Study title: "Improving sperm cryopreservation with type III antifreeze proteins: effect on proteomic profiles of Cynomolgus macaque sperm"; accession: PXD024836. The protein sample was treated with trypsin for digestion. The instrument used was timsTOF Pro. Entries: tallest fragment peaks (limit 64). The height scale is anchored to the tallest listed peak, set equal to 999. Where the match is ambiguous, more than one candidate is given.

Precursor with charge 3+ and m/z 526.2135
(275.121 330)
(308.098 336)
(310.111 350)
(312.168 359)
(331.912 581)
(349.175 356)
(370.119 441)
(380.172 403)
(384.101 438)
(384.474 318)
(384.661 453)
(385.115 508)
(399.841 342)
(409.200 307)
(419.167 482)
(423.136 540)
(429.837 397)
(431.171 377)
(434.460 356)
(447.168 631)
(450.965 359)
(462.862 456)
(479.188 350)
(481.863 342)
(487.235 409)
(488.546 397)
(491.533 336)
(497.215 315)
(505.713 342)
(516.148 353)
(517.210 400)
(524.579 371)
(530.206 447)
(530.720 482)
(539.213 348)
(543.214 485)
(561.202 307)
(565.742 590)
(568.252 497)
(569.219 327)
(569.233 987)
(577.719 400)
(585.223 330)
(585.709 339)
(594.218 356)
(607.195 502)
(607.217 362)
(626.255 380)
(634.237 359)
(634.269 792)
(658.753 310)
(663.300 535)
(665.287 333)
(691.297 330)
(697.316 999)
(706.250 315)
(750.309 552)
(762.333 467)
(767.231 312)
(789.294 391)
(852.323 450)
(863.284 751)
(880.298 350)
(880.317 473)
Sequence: DGHHC[+57.0215]C[+57.0215]LKC[+57.0215]FDK (99%)
Modifications: carbamidomethylation on C5, carbamidomethylation on C6 and carbamidomethylation on C9; Chemical formula: C64H97N21O20S3; Matched intensity: 23%; Cleavages seen: 7 of 11; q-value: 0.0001; Measured neutral mass: 1575.619 Da; Residues the ladder does not order: D1-H3, F10-K12
Peak annotations:
(275.121 330) "?"
(308.098 336) "?"
(310.111 350) "b3"
(312.168 359) "?"
(331.912 581) "?"
(349.175 356) "y5^2"
(370.119 441) "?"
(380.172 403) "?"
(384.101 438) "?"
(384.474 318) "?"
(384.661 453) "?"
(385.115 508) "?"
(399.841 342) "?"
(409.200 307) "y3"
(419.167 482) "?"
(423.136 540) "?"
(429.837 397) "?"
(431.171 377) "?"
(434.460 356) "?"
(447.168 631) "b4"
(450.965 359) "?"
(462.862 456) "?"
(479.188 350) "?"
(481.863 342) "?"
(487.235 409) "?"
(488.546 397) "?"
(491.533 336) "?"
(497.215 315) "?"
(505.713 342) "?"
(516.148 353) "?"
(517.210 400) "?"
(524.579 371) "?"
(530.206 447) "?"
(530.720 482) "?"
(539.213 348) "?"
(543.214 485) "?"
(561.202 307) "?"
(565.742 590) "y8^2"
(568.252 497) "?"
(569.219 327) "?"
(569.233 987) "y4"
(577.719 400) "?"
(585.223 330) "?"
(585.709 339) "?"
(594.218 356) "?"
(607.195 502) "b5"
(607.217 362) "?"
(626.255 380) "?"
(634.237 359) "?"
(634.269 792) "y9^2"
(658.753 310) "?"
(663.300 535) "?"
(665.287 333) "?"
(691.297 330) "?"
(697.316 999) "y5"
(706.250 315) "?"
(750.309 552) "?"
(762.333 467) "?"
(767.231 312) "b6"
(789.294 391) "?"
(852.323 450) "?"
(863.284 751) "?"
(880.298 350) "?"
(880.317 473) "b7"